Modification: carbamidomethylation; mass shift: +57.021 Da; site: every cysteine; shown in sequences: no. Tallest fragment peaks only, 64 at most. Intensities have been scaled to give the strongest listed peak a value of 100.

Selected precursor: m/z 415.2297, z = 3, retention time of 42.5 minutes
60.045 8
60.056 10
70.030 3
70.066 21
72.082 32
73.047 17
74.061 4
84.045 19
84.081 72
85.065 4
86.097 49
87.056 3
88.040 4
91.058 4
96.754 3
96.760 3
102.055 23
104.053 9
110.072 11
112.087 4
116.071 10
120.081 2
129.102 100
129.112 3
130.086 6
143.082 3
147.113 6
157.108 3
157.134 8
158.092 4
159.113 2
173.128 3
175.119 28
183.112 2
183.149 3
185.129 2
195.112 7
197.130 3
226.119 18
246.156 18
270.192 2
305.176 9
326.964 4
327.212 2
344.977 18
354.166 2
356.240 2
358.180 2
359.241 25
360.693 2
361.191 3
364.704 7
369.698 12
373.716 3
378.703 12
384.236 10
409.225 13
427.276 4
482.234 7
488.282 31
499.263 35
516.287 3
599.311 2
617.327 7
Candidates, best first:
#1 RLGGDKEELAR, probability 99%
Modified residues: none | Calculated monoisotopic mass: 1242.6680 Da | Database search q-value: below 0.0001 | Measured neutral mass: 1242.667 Da | Residues whose order the peaks leave open: R1-L2
Labelled peaks: Imm-E-18 = 84.045; Imm-K-17 = 84.081; Imm-L/I = 86.097; Imm-D = 88.040; Imm-E = 102.055; Imm-R-17 = 112.087; a1 = 129.112; y1-18 = 157.108; y1-17 = 158.092; y1 = 175.119; y2 = 246.156; b2 = 270.192; b6-18^2 = 305.176; b3 = 327.212; a4 = 356.240; y3 = 359.241; y6-17^2 = 364.704; b7-18^2 = 369.698; b7^2 = 378.703; b4 = 384.236; precursor-18^3 = 409.225; b5-17 = 482.234; y4 = 488.282; b5 = 499.263; y5-18 = 599.311; y5 = 617.327

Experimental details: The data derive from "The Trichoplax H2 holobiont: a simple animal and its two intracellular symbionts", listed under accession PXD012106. The specimen is from Trichoplax sp. H2. FASP digestion of pooled Trichoplax (10 or 30 animals), 0.8-3 ug peptide, nanoLC 75 cm C18 column with 460 min gradient, Q Exactive Plus. Sample details: material: whole animals. Digestion: trypsin. These are HCD spectra.